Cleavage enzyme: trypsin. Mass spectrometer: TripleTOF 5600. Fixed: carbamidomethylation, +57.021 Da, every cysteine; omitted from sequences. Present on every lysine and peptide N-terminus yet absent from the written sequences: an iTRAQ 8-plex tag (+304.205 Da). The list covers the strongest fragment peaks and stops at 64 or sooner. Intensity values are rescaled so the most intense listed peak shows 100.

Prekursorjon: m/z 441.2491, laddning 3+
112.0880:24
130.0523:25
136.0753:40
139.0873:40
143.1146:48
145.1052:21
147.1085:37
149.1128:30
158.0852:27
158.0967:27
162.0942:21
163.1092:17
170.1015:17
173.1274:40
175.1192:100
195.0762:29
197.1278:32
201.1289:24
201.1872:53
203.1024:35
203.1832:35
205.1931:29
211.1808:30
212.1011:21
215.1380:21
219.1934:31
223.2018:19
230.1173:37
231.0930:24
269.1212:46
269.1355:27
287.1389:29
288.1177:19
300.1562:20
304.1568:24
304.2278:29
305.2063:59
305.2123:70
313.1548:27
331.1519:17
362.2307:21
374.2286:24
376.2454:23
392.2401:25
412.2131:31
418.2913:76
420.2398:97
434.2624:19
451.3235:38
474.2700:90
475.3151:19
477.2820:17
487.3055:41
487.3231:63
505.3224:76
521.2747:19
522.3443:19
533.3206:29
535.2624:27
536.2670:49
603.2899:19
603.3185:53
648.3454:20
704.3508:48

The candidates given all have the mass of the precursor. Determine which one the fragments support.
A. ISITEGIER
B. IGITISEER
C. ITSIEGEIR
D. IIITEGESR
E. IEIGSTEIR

A

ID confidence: 99%
Matched peaks: {"y1": 175.12, "y2": 304.16, "y4": 474.27, "y5": 603.32, "y6": 704.35, "b1": 418.29, "b2": 505.32, "y2-NH3": 287.14, "b2-H2O": 487.32, "int. TEG": 288.12, "tag ion": 305.21}